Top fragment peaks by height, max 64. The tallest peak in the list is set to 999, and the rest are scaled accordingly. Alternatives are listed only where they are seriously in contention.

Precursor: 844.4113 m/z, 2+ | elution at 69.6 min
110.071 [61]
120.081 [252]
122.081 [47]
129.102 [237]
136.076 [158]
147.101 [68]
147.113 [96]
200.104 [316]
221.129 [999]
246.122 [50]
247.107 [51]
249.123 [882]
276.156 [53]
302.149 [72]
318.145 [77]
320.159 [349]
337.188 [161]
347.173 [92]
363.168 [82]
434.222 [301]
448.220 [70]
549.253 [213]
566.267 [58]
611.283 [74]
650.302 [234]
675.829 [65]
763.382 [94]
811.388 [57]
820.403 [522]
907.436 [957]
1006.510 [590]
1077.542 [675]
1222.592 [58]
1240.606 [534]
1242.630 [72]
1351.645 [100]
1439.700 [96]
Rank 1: TFAQYAVSGLTDASEK (confidence 0.99)
Mods: none
Elemental formula: C74H114N18O27
Precursor mass error: -1.2 ppm
Explained intensity: 92%
Bond coverage: 13 of 15
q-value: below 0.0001
Source protein: Heat shock 70 kDa protein 17 (A0A3Q7I6P6)
Residues: 500-515
Neutral mass: 1686.808 Da
Marked peaks: 120.081 -> Imm-F | 129.102 -> y1-18 | 136.076 -> Imm-Y | 147.113 -> y1 | 200.104 -> AQ internal | 221.129 -> a2 | 249.123 -> b2 | 276.156 -> y2 | 302.149 -> b3-18 | 320.159 -> b3 | 347.173 -> FAQ internal | 363.168 -> AQY internal | 434.222 -> y4 | 448.220 -> b4 | 549.253 -> y5 | 611.283 -> b5 | 650.302 -> y6 | 675.829 -> y13-18^2 | 763.382 -> y7 | 820.403 -> y8 | 907.436 -> y9 | 1006.510 -> y10 | 1077.542 -> y11 | 1222.592 -> y12-18 | 1240.606 -> y12 | 1351.645 -> y13-17 | 1439.700 -> y14

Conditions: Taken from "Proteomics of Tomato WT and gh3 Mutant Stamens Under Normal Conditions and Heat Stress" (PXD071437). Derived from Solanum lycopersicum. Cleavage enzyme: trypsin. Acquisition instrument: Q Exactive.